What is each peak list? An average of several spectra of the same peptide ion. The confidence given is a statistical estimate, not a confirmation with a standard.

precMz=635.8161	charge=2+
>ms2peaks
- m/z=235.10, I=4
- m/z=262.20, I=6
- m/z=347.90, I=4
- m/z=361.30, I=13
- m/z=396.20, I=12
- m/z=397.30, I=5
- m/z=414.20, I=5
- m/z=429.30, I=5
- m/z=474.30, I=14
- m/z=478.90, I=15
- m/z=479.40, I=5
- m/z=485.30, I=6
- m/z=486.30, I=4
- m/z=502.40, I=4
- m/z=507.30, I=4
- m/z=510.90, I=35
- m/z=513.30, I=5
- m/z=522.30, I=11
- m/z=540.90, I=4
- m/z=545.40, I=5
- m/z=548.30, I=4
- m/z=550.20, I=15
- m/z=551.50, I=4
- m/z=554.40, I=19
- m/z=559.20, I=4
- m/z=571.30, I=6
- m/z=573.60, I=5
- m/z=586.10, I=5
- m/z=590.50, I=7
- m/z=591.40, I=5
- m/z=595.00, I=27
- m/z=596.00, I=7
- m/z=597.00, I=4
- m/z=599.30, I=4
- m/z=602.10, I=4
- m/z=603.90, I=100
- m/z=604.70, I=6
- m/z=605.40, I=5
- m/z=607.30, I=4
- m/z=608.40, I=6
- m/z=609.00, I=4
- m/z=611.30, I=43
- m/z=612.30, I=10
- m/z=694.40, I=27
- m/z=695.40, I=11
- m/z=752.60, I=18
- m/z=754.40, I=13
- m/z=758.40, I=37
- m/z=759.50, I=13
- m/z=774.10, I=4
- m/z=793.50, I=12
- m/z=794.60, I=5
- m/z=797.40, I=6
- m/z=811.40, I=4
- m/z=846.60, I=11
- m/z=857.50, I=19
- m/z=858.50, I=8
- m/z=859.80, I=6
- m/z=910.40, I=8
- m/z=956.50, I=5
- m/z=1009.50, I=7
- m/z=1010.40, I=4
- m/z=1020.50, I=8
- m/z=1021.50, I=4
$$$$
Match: YSYVM(+15.99)HLVSR, firm, 99%
PTMs: oxidation on M5; Elemental formula: C57H87N15O16S; Calculated monoisotopic mass: 1269.6176 Da; Intensity explained: 42%; Bond coverage: 8 of 9; Protein: Anthranilate synthase component 1 (trpE, P00895); Protein positions: 393-402; Species: Escherichia coli; Residues whose order the peaks leave open: S9-R10
Peak identities:
| m/z | ion |
|---|---|
| 611.30 | y5 |
| 758.40 | y6 |
| 510.90 | y8^2+ |
| 554.40 | y9^2+ |
| 857.50 | y7 |
| 474.30 | y4 |
| 361.30 | y3 |
| 759.50 | y6 M+1 |
| 396.20 | b3-H2O |
| 612.30 | y5 M+1 |
| 858.50 | y7 M+1 |
| 910.40 | b7 |
| 1020.50 | y8 |
| 1009.50 | b8 |
| 485.30 | a4 |
| 797.40 | b6 |
| 262.20 | y2 |
| 513.30 | b4 |
| 414.20 | b3 |
| 429.30 | y7^2+ |
| 1021.50 | y8 M+1 |
| 1010.40 | b8 M+1 |

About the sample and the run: Origin (species): Escherichia coli. Precursors were fragmented using CID. MS2 resolution: low (0.5 m/z tolerance).